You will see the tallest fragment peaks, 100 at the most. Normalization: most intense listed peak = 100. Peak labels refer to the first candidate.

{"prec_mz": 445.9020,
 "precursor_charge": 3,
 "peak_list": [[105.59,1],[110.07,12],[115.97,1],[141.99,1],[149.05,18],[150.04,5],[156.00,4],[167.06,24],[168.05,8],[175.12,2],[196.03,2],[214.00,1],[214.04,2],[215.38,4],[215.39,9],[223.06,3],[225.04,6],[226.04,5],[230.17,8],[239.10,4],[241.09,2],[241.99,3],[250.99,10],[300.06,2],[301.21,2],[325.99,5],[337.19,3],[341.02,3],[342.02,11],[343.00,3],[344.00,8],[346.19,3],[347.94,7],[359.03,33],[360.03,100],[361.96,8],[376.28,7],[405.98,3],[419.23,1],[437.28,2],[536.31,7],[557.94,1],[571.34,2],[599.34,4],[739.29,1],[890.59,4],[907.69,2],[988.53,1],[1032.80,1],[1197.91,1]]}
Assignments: 376.28 y1 +K(+229.16); 536.31 y2 +C(+57.02); 337.19 y3(2+) +H; 301.21 b1 +(+229.16)-A; 599.34 b4-CH4SO; 110.07 H immonium; 230.17 tag ion
Potential peptides:
#1 (+229.16)-AM(+15.99)TNHC(+57.02)K(+229.16) (90%)
Mods: a TMT 6/10/11-plex tag on the N-terminus, oxidation on M2, carbamidomethylation on C6 and a TMT 6/10/11-plex tag on K7
Elemental formula: C49[13C]8H96N14[15N]2O16S2
Monoisotopic mass: 1334.6841 Da
Precursor error: +0.1 ppm
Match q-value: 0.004
Source protein: Zinc finger protein 638 (ZNF638, Q14966)
Organism: Homo sapiens
Neutral mass: 1334.684 Da

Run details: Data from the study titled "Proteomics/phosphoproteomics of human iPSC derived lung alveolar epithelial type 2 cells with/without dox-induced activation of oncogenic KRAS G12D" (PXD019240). Biological source: Homo sapiens. Experimental condition: strain: iPSC line with NKX2-1 GFP and SFTPC tdTomato reporters; material: iPSC-derived alveolar epithelial type 2 cells; genotype: doxycycline-inducible KRAS G12D in AAVS1; extract: whole proteome; tmt mix: doxycycline vs vehicle. Cleavage enzyme: trypsin. Recorded on Q Exactive HF-X. Peaks come from MaxQuant's processed lists, in which most multiply charged fragments are given as 1+.